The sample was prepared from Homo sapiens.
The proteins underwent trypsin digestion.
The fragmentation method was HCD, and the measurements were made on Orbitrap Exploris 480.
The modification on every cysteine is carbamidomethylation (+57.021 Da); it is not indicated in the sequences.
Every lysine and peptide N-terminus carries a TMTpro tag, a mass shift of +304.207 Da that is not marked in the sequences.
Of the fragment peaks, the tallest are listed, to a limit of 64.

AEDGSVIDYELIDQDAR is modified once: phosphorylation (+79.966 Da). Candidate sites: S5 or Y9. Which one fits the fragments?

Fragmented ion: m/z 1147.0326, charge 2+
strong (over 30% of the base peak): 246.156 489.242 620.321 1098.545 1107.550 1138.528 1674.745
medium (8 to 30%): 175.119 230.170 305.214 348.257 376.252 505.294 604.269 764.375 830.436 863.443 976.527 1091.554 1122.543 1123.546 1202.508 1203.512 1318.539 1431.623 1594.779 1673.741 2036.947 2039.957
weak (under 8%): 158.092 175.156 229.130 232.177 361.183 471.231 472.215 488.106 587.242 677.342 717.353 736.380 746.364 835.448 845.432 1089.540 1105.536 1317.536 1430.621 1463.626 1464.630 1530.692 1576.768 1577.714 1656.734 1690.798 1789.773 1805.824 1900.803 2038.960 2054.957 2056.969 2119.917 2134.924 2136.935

The site is Y9, that is, AEDGSVIDY(+79.97)ELIDQDAR. b6 at 863.443, b8 at 1091.554 and y9 at 1202.508 can be matched with the modification on Y9, but not with it on S5.

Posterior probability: 99%
Peak labels: y1-NH3 at 158.092; y1 at 175.119; y2-NH3 at 229.130; y2 at 246.156; whole tag at 305.214; a1 at 348.257; y3 at 361.183; b1 at 376.252; y4-H2O at 471.231; y4-NH3 at 472.215; internal-DY(+79.97)E at 488.106; y4 at 489.242; b2 at 505.294; y5-NH3 at 587.242; y5 at 604.269; b3 at 620.321; b4 at 677.342; y6 at 717.353; a5 at 736.380; b5-H2O at 746.364; b5 at 764.375; y7 at 830.436; a6 at 835.448; b6-H2O at 845.432; b6 at 863.443; b7 at 976.527; b8 at 1091.554; precursor-NH3 2+ at 1138.528; y9 at 1202.508; y9 isotope at 1203.512; y10 at 1317.536; y10 isotope at 1318.539; y11 at 1430.621; b10 at 1463.626; y14 at 1673.741